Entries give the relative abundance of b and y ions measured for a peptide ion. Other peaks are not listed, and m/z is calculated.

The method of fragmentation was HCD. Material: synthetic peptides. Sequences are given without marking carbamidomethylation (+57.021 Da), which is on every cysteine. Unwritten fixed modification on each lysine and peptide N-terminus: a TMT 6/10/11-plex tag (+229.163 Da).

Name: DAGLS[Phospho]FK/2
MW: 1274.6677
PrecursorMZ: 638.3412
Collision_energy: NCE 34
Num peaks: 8
345.1971 999 b1+
376.2757 769 y1+
416.2343 430 b2+
473.2557 490 b3+
523.3442 759 y2+
586.3398 460 b4+
690.3425 40 y3+
803.4266 90 y4+

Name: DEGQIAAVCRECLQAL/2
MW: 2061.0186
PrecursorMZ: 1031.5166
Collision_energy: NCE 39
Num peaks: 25
132.1019 70 y1+
331.1976 20 y3+
345.1971 999 b1+
474.2397 410 b2+
531.2612 270 b3+
659.3198 939 b4+
665.3428 70 b10++
729.8641 30 b11++
772.4039 420 b5+
809.8794 100 b12++
843.4410 440 b6+
866.4214 30 b13++
889.4560 50 y7+
914.4781 450 b7+
930.4507 150 b14++
965.9692 30 b15++
1013.5465 270 b8+
1049.4867 70 y8+
1148.5551 60 y9+
1173.5771 30 b9+
1219.5922 100 y10+
1290.6293 180 y11+
1403.7134 90 y12+
1588.7935 70 y14+
1717.8361 80 y15+

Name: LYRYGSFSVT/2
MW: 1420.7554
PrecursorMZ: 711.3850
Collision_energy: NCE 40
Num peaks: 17
120.0655 250 y1+
219.1339 170 y2+
343.2543 490 b1+
441.7554 70 b5++
485.2714 310 b6++
506.3176 290 b2+
558.8056 330 b7++
602.3217 999 b8++
651.8558 120 b9++
662.4187 100 b3+
825.4821 20 b4+
882.5035 30 b5+
916.4523 50 y8+
969.5355 110 b6+
1079.5156 150 y9+
1116.6040 150 b7+
1203.6360 280 b8+

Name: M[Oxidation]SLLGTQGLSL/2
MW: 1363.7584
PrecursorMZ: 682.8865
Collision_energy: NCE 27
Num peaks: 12
132.1019 71 y1+
219.1339 785 y2+
332.2180 71 y3+
389.2395 107 y4+
577.3217 250 b3+
675.3672 36 y7+
690.4058 607 b4+
747.4272 250 b5+
848.4749 392 b6+
976.5335 392 b7+
1033.5549 999 b8+
1146.6390 357 b9+

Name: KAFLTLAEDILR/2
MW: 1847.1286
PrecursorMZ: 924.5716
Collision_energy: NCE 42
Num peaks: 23
175.1190 949 y1+
288.2030 100 y2+
401.2871 999 y3+
516.3140 310 y4+
566.8784 240 b6++
587.4281 569 b1+
602.3969 190 b7++
658.4652 220 b2+
666.9182 110 b8++
716.3937 80 y6+
724.4317 470 b9++
805.5336 200 b3+
829.4778 40 y7+
918.6177 140 b4+
930.5255 90 y8+
1019.6653 110 b5+
1043.6095 60 y9+
1132.7494 50 b6+
1190.6780 60 y10+
1203.7865 50 b7+
1261.7151 150 y11+
1447.8561 120 b9+
1674.0242 70 b11+

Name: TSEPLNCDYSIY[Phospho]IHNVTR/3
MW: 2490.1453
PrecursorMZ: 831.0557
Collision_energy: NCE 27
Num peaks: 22
175.1190 300 y1+
276.1666 210 y2+
313.6721 200 y5++
375.2350 180 y3+
489.2780 380 y4+
491.7289 519 y7++
547.2925 999 b3+
548.2710 460 y8++
591.7870 659 y9++
626.3369 509 y5+
673.3187 390 y10++
730.8322 280 y11++
739.4210 300 y6+
757.4293 699 b5+
871.4723 559 b6+
982.4506 849 y7+
1095.5347 400 y8+
1146.5299 709 b8+
1159.0240 160 b17++
1182.5667 699 y9+
1309.5931 300 b9+
1396.6252 250 b10+